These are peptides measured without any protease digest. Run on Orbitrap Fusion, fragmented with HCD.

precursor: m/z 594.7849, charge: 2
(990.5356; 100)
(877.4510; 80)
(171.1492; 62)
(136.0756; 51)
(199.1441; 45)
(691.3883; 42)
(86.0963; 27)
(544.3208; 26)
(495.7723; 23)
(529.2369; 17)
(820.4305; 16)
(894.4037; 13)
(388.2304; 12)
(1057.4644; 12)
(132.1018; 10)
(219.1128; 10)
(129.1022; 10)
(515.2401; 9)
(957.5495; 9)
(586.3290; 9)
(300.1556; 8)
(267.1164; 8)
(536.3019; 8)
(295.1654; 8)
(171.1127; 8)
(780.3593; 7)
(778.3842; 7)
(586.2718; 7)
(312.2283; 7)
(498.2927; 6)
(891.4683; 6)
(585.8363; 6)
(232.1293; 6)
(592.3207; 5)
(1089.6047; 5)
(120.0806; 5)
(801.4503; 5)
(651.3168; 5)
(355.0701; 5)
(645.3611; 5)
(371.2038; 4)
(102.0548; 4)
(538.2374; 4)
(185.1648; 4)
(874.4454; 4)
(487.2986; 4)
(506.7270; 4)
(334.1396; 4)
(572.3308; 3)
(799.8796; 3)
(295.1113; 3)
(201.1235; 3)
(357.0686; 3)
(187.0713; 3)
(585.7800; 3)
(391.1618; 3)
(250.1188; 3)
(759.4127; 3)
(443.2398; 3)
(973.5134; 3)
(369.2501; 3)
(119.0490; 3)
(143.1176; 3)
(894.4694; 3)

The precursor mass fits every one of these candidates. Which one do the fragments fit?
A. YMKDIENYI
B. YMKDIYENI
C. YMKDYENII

The answer is YMKDIENYI, option A. Matched fragment ions of the b and y series: 9 for A, 7 for B and 6 for C.

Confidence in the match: secure
Annotation:
- 86.0963: immonium L/I
- 102.0548: immonium E
- 132.1018: y1
- 136.0756: immonium Y
- 267.1164: a2
- 295.1113: b2
- 295.1654: y2
- 529.2369: b8 2+
- 538.2374: b4
- 585.7800: precursor-H2O 2+
- 586.2718: precursor-NH3 2+
- 651.3168: b5
- 780.3593: b6
- 894.4037: b7
- 1057.4644: b8
Further peaks fit a co-eluting peptide: VVLGEFGVRNV [z=2] - b2 199.1441, y2 232.1293, b3 312.2283, b4 369.2501, y3 388.2304, y4 487.2986, b5 498.2927, y5 544.3208, b6 645.3611, y6 691.3883, b8 801.4503, y7 820.4305, y8 877.4510, b9 957.5495, y9 990.5356, y10 1089.6047